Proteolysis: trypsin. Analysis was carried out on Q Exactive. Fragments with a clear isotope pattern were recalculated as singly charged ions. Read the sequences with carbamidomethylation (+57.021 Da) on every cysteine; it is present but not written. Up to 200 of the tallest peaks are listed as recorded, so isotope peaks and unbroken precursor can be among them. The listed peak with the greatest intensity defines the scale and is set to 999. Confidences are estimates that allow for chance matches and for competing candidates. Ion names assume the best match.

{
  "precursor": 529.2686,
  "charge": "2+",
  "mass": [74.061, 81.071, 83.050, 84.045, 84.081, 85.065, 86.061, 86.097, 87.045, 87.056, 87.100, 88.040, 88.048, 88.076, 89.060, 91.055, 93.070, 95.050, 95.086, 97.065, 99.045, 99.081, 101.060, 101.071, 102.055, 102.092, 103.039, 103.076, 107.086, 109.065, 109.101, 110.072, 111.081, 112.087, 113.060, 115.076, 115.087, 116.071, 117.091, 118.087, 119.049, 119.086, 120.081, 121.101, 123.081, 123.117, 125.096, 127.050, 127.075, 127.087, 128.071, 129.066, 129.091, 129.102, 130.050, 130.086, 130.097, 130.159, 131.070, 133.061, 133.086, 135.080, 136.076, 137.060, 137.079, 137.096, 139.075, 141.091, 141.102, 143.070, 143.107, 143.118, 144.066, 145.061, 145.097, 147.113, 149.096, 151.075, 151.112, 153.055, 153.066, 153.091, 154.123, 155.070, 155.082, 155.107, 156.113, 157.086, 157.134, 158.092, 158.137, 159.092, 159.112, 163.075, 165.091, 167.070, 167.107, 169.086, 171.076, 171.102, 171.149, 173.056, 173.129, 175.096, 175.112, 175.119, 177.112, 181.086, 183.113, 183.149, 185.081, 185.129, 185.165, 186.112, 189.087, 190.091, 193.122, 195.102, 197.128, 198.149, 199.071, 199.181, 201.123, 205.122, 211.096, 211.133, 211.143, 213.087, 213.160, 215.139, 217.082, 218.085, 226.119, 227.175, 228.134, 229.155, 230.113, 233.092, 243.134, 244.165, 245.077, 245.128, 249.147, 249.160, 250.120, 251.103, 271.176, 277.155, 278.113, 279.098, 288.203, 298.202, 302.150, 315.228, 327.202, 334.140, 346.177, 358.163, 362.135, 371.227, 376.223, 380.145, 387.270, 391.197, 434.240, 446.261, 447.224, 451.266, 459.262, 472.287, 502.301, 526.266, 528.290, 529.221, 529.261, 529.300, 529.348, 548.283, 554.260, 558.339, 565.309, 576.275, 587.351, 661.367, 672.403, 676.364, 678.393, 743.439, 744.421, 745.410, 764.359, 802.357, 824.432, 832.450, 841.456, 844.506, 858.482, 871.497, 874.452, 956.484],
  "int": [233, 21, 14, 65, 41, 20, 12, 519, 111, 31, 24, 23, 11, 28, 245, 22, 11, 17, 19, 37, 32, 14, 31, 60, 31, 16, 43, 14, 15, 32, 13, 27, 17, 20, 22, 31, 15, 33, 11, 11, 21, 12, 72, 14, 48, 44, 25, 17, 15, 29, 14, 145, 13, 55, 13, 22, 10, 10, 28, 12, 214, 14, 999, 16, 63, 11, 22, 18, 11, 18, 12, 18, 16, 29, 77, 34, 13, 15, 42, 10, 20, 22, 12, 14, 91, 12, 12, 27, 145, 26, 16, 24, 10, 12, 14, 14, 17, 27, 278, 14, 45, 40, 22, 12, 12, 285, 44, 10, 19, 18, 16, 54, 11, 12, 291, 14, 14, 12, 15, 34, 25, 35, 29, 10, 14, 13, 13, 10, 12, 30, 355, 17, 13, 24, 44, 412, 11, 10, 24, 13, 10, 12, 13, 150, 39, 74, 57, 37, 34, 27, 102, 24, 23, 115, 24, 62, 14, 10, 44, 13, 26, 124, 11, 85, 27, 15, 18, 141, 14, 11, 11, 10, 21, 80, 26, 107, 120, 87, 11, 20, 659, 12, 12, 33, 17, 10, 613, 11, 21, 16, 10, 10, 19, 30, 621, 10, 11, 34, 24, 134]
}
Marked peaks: a1 74.061 | imm(L/I) 86.097 | imm(N) 87.056 | imm(L/I) iso1 87.100 | imm(D) 88.040 | imm(R-NH3) 112.087 | imm(Y) 136.076 | imm(Y) iso1 137.079 | y1-NH3 158.092 | y1 175.119 | a2 189.087 | a2 iso1 190.091 | b2-H2O 199.071 | b2 217.082 | b2 iso1 218.085 | int(LN) 228.134 | int(YL-CO) 249.160 | int(NY-CO) 250.120 | int(DY-CO) 251.103 | y2-NH3 271.176 | int(YL) 277.155 | int(NY) 278.113 | int(DY) 279.098 | y2 288.203 | b3-H2O 362.135 | b3 380.145 | int(YLN) 391.197 | y3-NH3 434.240 | y3 451.266 | y4-NH3 548.283 | int(YLNY) 554.260 | y4 565.309 | y5-NH3 661.367 | y5 678.393 | y6-NH3 824.432 | y6 841.456 | y7 956.484
Proposed sequence: TDYLNYLR
Match confidence: very high, 99%
Chemical formula: C48H72N12O15
Precursor mass error: -1.3 ppm
Backbone bonds with an ion: 7 of 7
Residues the ladder does not order: none